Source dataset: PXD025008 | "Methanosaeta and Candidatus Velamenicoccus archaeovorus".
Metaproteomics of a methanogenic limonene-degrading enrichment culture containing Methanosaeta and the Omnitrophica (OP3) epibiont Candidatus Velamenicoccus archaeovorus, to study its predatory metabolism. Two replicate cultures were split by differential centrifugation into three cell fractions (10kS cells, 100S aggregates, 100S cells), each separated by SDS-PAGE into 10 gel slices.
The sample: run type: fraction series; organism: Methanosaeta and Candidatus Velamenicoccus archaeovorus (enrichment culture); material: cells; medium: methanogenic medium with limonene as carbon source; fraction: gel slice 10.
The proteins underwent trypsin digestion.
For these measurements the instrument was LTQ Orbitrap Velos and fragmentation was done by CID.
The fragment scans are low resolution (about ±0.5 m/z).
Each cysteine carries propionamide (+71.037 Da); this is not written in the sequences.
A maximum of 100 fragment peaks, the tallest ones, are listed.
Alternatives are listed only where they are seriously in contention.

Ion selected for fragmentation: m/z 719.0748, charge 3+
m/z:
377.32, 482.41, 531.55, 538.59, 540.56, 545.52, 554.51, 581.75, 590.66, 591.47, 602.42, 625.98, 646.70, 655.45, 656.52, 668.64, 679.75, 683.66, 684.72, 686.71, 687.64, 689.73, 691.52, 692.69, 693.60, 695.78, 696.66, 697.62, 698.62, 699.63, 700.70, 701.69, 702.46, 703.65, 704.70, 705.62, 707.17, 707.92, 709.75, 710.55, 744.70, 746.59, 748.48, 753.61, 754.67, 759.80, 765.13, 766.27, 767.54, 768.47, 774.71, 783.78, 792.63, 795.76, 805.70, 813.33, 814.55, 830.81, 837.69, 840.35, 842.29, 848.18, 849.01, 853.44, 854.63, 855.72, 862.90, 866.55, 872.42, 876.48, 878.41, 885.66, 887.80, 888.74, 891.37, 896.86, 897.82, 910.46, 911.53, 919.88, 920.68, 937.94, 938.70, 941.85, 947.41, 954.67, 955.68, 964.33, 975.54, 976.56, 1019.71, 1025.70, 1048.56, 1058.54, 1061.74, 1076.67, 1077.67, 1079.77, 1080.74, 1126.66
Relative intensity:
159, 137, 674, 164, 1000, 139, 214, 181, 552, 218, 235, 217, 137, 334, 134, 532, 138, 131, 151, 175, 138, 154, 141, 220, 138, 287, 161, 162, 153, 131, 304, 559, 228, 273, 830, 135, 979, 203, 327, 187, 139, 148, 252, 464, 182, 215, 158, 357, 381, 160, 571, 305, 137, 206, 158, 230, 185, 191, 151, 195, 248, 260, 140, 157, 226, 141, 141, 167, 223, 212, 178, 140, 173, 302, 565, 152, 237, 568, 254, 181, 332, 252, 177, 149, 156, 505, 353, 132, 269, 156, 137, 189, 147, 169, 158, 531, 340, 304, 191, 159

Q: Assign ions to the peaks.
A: 540.56 -> y10^2, 704.70 -> y13^2, 748.48 -> b7, 753.61 -> y7, 754.67 -> y7 13C, 783.78 -> y15^2, 854.63 -> y8, 855.72 -> y8 13C, 876.48 -> b8, 897.82 -> y17^2, 941.85 -> b18^2, 947.41 -> y18^2, 975.54 -> b9, 976.56 -> b9 13C, 1076.67 -> b10, 1077.67 -> b10 13C, 1079.77 -> y10, 1080.74 -> y10 13C

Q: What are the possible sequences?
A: VYVDIGTQVTPQTPVVLAVR (secure, 99%)

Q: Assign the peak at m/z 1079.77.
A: Assignment for m/z 1079.77: y10, i.e. the last 10 residues (PQTPVVLAVR), charge 1+.